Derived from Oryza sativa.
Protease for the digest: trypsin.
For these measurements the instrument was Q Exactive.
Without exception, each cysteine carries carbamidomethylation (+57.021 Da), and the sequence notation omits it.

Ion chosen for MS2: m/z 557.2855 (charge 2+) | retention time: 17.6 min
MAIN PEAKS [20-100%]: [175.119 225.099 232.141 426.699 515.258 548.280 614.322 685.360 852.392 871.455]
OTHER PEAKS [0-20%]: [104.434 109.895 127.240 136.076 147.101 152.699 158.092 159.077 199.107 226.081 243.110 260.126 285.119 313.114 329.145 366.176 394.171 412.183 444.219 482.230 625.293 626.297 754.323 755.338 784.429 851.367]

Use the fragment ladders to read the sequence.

Precursor (2+) at m/z 557.2855: neutral mass 1112.556 Da.

For the y series, read from the C-terminus and start from water plus a proton (19.018):
y1 175.119: +156.101 = R
y2 232.141: +57.022 = G
y4 444.219: +212.078 = a gap that could be D + P
y5 515.258: +71.039 = A
y6 614.322: +99.064 = V
y7 685.360: +71.038 = A
y8 784.429: +99.069 = V
y9 871.455: +87.026 = S
From the last y ion to the intact peptide (MH+): 242.11 = a gap that could be E + L/I, or N + Q

That gives <gap 242.11>SVAVA<gap 212.078>GR; these steps do not settle the rest.

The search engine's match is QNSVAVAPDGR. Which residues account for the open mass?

242.11 Da is QN, whose residues add up to 242.102.
212.078 Da is PD, whose residues add up to 212.080.
The whole peptide comes to 1112.557 Da, against 1112.556 measured.

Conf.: 99%
Ions assigned:
y1: 175.119
y2: 232.141
y4: 444.219
y5: 515.258
y6: 614.322
y7: 685.360
y8: 784.429
y9: 871.455
b2: 243.110
y1-NH3: 158.092
b2-H2O: 225.099
b2-NH3: 226.081
b3-NH3: 313.114
b4-NH3: 412.183
b5-H2O: 482.230
precursor-H2O²⁺: 548.280